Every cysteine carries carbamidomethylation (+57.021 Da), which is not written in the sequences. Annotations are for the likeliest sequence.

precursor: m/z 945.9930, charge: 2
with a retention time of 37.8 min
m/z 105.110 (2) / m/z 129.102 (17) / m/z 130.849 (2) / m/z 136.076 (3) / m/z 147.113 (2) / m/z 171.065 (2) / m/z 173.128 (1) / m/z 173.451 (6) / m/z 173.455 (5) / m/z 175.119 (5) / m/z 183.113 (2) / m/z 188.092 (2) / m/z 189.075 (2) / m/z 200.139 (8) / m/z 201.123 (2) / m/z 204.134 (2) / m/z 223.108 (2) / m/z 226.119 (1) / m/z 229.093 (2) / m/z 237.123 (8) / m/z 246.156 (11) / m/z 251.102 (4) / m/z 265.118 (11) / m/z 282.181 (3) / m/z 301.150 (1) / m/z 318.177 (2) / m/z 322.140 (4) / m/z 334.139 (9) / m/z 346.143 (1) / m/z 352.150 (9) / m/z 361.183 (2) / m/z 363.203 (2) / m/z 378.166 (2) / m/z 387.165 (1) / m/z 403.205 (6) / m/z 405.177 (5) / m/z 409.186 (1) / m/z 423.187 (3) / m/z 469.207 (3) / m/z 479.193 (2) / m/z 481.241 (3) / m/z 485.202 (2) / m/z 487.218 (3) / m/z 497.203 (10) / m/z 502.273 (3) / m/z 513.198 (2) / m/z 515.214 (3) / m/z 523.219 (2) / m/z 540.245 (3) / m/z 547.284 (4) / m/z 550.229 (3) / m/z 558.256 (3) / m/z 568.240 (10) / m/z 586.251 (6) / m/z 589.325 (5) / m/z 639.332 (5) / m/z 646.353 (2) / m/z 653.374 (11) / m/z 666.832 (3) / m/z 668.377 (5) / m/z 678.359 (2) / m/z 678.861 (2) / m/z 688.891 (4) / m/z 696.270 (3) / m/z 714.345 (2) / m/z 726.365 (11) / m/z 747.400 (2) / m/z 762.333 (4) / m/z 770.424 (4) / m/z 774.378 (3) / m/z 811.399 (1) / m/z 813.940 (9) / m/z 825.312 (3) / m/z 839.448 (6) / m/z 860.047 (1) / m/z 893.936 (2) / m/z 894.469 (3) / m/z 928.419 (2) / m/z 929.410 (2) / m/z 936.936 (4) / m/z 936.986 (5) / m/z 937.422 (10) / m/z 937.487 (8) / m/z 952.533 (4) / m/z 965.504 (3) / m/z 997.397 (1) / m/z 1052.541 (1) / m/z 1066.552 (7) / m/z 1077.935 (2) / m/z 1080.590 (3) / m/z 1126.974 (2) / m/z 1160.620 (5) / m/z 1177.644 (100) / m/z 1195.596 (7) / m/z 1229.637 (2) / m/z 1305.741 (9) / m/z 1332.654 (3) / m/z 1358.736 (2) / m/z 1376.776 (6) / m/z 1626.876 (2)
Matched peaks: 175.119 [y1]; 403.205 [y4]; 502.273 [y5]; 639.332 [y6]; 726.365 [y7]; 839.448 [y8]; 952.533 [y9]; 1080.590 [y10]; 1177.644 [y11]; 589.325 [y11²⁺]; 1305.741 [y12]; 653.374 [y12²⁺]; 1376.776 [y13]; 688.891 [y13²⁺]; 770.424 [y14²⁺]; 1626.876 [y15]; 813.940 [y15²⁺]; 265.118 [b2]; 352.150 [b3]; 515.214 [b4]; 586.251 [b5]; 714.345 [b6]; 811.399 [b7]; 1052.541 [b9]; 1160.620 [y11-NH3]; 334.139 [b3-H2O]; 497.203 [b4-H2O]; 568.240 [b5-H2O]; 237.123 [a2]; 487.218 [a4]; 558.256 [a5]; 936.986 [parent-H2O²⁺]; 937.487 [parent-NH3²⁺]; 173.128 [IS-CO internal]; 183.113 [IS-H2O internal]; 200.139 [AK internal]; 201.123 [IS internal]; 223.108 [YS-CO internal]; 226.119 [PQ internal]; 229.093 [GGN internal]; 251.102 [YS internal]; 322.140 [SYA internal]; 363.203 [YAK internal]; 485.202 [YSYA internal]; 136.076 [immonium Y]
Possible sequences:
  TYSYAKPQLISHVGGNR (confidence 0.99)
Molecular formula: C84H131N25O25
Monoisotopic mass: 1889.9748 Da
Error: -1.8 ppm
Share of listed intensity explained: 64%
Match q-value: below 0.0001
Source protein: NrfI-like protein (SMUL_0644, A0AA86AJZ5)
Position in protein: 132-148
Neutral mass: 1889.971 Da
Stretches of unproven order: T1-Y2, G14-N16

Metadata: Species listed for the study: Sulfurospirillum multivorans and Sulfurospirillum cavolei NBRC 109482. The sample: material: cells; extract: crude extract, short SDS gel cleanup. Protein digestion was performed with trypsin. Spectra from Orbitrap Fusion, fragmentation method HCD.